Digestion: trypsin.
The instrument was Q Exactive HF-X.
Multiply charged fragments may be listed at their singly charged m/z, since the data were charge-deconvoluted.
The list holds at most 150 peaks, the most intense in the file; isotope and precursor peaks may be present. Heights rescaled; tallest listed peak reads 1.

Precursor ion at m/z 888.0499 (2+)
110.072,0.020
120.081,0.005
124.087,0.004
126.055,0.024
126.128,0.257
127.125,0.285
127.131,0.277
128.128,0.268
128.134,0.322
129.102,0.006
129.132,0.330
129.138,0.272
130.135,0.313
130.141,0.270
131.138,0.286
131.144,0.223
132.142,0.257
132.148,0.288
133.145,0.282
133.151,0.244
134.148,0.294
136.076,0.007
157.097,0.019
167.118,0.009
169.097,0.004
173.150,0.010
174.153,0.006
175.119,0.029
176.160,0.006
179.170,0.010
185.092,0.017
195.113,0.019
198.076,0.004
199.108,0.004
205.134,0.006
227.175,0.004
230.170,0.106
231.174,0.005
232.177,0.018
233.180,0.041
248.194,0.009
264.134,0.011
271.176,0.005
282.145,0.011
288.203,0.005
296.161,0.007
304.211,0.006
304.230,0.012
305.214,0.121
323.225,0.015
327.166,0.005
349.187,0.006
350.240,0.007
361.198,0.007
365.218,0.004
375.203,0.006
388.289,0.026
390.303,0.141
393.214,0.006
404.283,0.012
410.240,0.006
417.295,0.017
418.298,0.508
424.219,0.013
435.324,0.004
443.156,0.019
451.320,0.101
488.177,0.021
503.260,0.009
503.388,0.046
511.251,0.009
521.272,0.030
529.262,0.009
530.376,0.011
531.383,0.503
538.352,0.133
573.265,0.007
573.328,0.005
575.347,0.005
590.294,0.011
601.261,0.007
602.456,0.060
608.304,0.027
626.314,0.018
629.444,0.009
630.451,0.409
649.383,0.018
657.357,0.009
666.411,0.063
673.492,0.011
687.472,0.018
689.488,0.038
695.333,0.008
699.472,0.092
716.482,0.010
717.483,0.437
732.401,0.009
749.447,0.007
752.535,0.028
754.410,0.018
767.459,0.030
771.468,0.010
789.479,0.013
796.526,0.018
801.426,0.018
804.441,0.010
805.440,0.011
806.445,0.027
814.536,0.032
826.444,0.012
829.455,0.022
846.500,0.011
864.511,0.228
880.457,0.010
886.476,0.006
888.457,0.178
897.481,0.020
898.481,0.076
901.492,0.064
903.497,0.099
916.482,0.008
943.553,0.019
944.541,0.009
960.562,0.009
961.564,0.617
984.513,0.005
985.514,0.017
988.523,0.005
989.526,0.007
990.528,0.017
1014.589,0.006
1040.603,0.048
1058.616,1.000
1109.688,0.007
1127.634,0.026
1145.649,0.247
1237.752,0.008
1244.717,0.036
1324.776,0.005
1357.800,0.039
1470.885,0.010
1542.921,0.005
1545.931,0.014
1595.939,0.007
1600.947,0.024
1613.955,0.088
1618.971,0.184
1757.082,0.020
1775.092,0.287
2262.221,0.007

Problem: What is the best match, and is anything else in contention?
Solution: [TMTpro]-LLVSPPPTQSK[TMTpro] (99%)

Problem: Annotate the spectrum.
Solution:
451.32  y1
538.35  y2
666.41  y3
767.46  y4
864.51  y5
961.56  y6
1058.62  y7
1145.65  y8
573.33  y8 2+
1244.72  y9
1357.80  y10
418.30  b1
531.38  b2
630.45  b3
717.48  b4
814.54  b5
1109.69  b8
1237.75  b9
1324.78  b10
649.38  y3-NH3
749.45  y4-H2O
846.50  y5-H2O
943.55  y6-H2O
944.54  y6-NH3
1040.60  y7-H2O
1127.63  y8-H2O
699.47  b4-H2O
796.53  b5-H2O
390.30  a1
503.39  a2
602.46  a3
689.49  a4
1775.09  parent
157.10  SP-CO internal
167.12  PP-CO internal
185.09  SP internal
195.11  PP internal
199.11  PT internal
264.13  SPP-H2O internal
282.15  SPP internal
296.16  PPT internal
327.17  PTQ internal
393.21  PPPT internal
424.22  PPTQ internal
511.25  PPTQS internal
521.27  PPPTQ internal
608.30  PPPTQS internal
305.21  cleaved tag
126.13  reporter ion
127.13  reporter ion
127.13  reporter ion
128.13  reporter ion
128.13  reporter ion
129.13  reporter ion
129.14  reporter ion
130.14  reporter ion
130.14  reporter ion
131.14  reporter ion
131.14  reporter ion
132.14  reporter ion
132.15  reporter ion
133.15  reporter ion
133.15  reporter ion
134.15  reporter ion

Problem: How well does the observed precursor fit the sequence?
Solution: Taking 888.0498 as the calculated m/z, the error equals +0.2 ppm.